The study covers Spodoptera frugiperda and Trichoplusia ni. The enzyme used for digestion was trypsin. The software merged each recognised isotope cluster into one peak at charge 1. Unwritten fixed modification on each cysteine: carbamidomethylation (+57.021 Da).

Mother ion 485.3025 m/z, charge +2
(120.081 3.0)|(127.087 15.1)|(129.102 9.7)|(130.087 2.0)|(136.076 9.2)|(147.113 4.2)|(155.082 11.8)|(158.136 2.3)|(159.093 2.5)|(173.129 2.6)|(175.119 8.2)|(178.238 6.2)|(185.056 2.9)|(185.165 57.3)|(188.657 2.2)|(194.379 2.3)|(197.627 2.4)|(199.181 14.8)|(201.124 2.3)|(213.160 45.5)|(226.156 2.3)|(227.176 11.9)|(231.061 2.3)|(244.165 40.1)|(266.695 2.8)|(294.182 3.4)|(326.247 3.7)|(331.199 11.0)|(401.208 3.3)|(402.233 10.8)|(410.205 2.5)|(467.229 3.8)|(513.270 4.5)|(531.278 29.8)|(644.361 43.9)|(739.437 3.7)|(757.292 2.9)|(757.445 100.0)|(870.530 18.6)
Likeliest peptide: VLLLEASPK
Reliability: 99%
PTMs: none
Chemical formula: C45H80N10O13
Monoisotopic mass: 968.5906 Da
Precursor error: -0.2 ppm
Intensity explained: 81%
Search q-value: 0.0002
Taxon: Trichoplusia ni
Measured neutral mass: 968.590 Da
Fragment assignments:
- y1+, 147.113
- y2+, 244.165
- y3+, 331.199
- y4+, 402.233
- y5+, 531.278
- y6+, 644.361
- y7+, 757.445
- y8+, 870.530
- b2+, 213.160
- b3+, 326.247
- y1-H2O+, 129.102
- y1-NH3+, 130.087
- y2-H2O+, 226.156
- y5-H2O+, 513.270
- y7-H2O+, 739.437
- a2+, 185.165
- int. LL-CO, 199.181
- int. LL, 227.176